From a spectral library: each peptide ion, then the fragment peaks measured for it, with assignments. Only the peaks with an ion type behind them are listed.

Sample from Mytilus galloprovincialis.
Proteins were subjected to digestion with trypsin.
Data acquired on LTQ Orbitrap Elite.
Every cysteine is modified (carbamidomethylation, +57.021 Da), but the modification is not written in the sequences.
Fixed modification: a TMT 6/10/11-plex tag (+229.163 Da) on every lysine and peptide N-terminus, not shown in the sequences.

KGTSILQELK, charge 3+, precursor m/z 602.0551
101.070 47 imm Q
230.170 999 tag ion
294.217 43 b1++
373.252 82 b3++
376.276 579 y1
473.310 210 b5++
489.360 500 y2
618.403 421 y3
717.500 50 a3
729.430 119 y4-NH3
745.494 49 b3
746.459 375 y4
804.536 543 a4
832.530 859 b4
859.546 261 y5
917.619 746 a5
945.611 274 b5
972.628 46 y6
1058.690 308 b6
1059.669 64 y7
1186.752 216 b7
1217.716 67 y9
1315.799 101 b8
Reliability: confident, 99%

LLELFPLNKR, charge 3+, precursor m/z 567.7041
120.081 422 imm F
175.120 210 y1
230.172 807 tag ion
315.261 249 a1
325.189 42 internal PLN
343.257 302 b1
356.220 83 internal LEL
456.341 298 b2
515.352 48 y2-NH3
557.391 152 a3
585.385 999 b3
629.398 193 y3-NH3
670.472 69 a4
698.471 541 b4
742.480 90 y4-NH3
759.505 46 y4
817.540 54 a5
839.536 316 y5-NH3
845.541 137 b5
856.562 435 y5
986.600 67 y6-NH3
1003.624 143 y6
1116.719 114 y7
1245.757 135 y8
1358.831 77 y9
Reliability: confident, 99%

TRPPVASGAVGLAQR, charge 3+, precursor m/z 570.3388
101.071 76 imm Q
112.087 68 imm R-NH3
143.118 51 internal VA-CO
171.113 48 internal VA
175.119 304 y1
200.103 52 internal AQ
216.098 65 internal ASG
230.170 322 tag ion
286.151 97 y2-NH3
331.218 45 b1
357.189 65 y3-NH3
374.215 62 y3
470.292 721 b2-NH3
544.321 320 y5
567.345 381 b3-NH3
574.341 45 b10-H2O++
643.390 166 y6
664.398 43 b4-NH3
763.469 56 b5-NH3
771.447 158 y8
858.480 285 y9
911.497 47 y10-H2O
929.516 353 y10
995.578 189 b8
1028.581 66 y11
1038.624 307 a9
1066.617 569 b9
1125.636 122 y12
1137.694 189 a10
1165.688 241 b10
1194.709 139 a11
1222.697 999 b11
1335.791 91 b12
1709.001 418 prec
Reliability: confident, 99%